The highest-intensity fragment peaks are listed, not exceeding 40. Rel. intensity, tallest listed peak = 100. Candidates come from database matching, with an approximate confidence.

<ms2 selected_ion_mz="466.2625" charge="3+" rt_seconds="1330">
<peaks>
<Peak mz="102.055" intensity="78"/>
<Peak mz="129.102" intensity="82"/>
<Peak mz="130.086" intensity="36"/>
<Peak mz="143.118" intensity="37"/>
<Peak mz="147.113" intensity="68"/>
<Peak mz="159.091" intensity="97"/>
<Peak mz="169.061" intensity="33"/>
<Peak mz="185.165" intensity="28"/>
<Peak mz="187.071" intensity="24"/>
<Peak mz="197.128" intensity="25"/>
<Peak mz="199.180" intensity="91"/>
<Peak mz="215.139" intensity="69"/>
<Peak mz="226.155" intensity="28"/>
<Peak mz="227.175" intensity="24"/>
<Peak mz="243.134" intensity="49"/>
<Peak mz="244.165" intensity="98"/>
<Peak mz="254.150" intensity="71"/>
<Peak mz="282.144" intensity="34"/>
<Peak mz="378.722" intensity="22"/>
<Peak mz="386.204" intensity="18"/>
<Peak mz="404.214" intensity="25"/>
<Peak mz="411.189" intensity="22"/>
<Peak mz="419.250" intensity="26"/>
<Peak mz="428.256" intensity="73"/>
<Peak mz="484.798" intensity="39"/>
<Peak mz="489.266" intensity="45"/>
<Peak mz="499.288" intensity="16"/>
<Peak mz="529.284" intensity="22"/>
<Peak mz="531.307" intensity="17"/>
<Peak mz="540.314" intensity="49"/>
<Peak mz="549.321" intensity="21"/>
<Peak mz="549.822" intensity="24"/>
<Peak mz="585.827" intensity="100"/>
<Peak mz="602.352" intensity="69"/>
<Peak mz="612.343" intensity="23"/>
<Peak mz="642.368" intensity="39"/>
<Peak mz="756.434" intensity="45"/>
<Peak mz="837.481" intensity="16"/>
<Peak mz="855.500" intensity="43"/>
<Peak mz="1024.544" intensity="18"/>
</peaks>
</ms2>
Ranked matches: {"EGIEIVTRPGTPK": "99%"}
Precursor error: -4.7 ppm | Intensity explained: 56% | Bond coverage: 8 of 12 | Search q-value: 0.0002 | Residues whose order the peaks leave open: E1-G2, T7-R8, P9-T11
Assignments:
a1	102.06
y1-H2O	129.10
y1-NH3	130.09
y1	147.11
b2-H2O	169.06
b2	187.07
internal IE-CO	215.14
y2-H2O	226.16
internal IE	243.13
y2	244.17
b3-H2O	282.14
y7++	378.72
b4-H2O	411.19
y8-H2O++	419.25
y8++	428.26
y9++	484.80
y5	499.29
y10-H2O++	540.31
y10++	549.32
y10++ M+1	549.82
y7	756.43
y8	855.50

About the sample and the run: enzyme=trypsin. Which instrument? Q Exactive.